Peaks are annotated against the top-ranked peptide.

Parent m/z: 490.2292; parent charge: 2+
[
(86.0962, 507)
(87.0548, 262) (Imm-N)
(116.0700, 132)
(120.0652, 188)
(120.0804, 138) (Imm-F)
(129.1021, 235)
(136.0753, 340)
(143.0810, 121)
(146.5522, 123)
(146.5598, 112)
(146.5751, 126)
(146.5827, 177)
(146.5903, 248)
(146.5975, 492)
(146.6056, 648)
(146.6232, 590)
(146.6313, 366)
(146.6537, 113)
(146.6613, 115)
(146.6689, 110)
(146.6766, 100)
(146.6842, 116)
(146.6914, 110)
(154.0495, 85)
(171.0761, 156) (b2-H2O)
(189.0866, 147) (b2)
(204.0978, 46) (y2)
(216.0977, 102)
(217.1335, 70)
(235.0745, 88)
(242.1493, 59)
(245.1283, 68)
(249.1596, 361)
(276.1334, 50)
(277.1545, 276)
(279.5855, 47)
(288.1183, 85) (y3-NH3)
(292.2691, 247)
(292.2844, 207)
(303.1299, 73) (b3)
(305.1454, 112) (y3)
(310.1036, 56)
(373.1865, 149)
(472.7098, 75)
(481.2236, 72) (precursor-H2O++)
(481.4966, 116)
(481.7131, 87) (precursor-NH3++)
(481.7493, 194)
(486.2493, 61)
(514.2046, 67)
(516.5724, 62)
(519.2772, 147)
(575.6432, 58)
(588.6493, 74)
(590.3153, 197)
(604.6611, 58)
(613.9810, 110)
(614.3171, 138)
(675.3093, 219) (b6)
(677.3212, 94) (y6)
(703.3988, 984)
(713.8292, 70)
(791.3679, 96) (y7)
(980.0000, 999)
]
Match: STNPFQTNA
Conf.: 0.90
Modifications: none | Molecular formula: C41H62N12O16 | Calculated monoisotopic mass: 978.4407 Da | Cleavages seen: 4 of 8 | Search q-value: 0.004 | Observed mass: 978.444 Da

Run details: Organism of origin: Homo sapiens. The sample: run type: fraction series; strain: SK-N-MC expressing HLA-A*02:01; material: cells; health: Ewing sarcoma; treatment: untreated; extract: HLA class I peptides (bb7.2 immunoprecipitation); fraction: 4. Data were acquired on peptides that had not been treated with a protease. Mass spectrometer: Orbitrap Fusion.